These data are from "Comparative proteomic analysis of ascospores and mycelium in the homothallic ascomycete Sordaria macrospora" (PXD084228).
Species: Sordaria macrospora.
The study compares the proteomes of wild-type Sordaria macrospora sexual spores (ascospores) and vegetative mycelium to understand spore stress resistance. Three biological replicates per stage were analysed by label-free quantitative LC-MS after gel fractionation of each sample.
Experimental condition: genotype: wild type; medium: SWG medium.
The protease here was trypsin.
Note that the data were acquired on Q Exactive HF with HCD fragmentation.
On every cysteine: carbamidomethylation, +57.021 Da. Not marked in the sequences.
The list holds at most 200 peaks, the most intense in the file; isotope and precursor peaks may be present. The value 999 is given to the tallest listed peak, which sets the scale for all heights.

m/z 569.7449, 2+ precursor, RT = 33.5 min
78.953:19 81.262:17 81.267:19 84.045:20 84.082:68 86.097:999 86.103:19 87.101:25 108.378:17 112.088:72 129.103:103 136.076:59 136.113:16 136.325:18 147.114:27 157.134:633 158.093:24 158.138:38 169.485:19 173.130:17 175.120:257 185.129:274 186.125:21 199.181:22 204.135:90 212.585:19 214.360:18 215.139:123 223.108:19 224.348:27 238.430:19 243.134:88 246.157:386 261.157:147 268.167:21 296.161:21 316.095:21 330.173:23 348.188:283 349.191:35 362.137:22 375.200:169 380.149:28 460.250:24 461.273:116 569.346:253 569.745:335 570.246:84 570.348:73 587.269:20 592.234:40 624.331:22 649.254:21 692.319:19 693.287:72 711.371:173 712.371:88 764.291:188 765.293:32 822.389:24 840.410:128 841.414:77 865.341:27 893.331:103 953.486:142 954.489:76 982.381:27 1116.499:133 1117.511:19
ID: unknown
Observed mass: 1137.475 Da